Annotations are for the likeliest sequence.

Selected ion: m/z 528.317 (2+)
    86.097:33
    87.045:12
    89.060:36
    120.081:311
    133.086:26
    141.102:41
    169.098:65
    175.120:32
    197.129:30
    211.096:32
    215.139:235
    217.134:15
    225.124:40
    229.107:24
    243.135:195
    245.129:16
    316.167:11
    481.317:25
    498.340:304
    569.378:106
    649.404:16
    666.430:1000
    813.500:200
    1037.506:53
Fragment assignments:
  175.120 y1 +R
  498.340 y4 +PIL
  569.378 y5 +A
  666.430 y6 +P
  813.500 y7 +F
  243.135 b2 +EL
  481.317 y4-NH3
  649.404 y6-NH3
  225.124 b2-H2O
  215.139 a2
  141.102 internal-PA-CO
  169.098 internal-PA
  217.134 internal-FP-CO
  245.129 internal-FP
  316.167 internal-FPA
  86.097 imm. L/I
  120.081 imm. F
Call: ELFPAPILR
Assignment confidence: 99%
Not ruled out: none
Modified residues: none
Explained intensity: 93%
From protein: Fc receptor-like A (FCRLA, Q7L513)
Organism: Homo sapiens
Precursor neutral mass: 1054.619 Da

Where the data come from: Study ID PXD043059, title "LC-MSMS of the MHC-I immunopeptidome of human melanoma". The analysed material came from Homo sapiens. Conditions of this sample: extract: MHC class I immunoprecipitated peptides. The spectra come from peptides that were not subjected to protease digestion. Which instrument? orbitrap.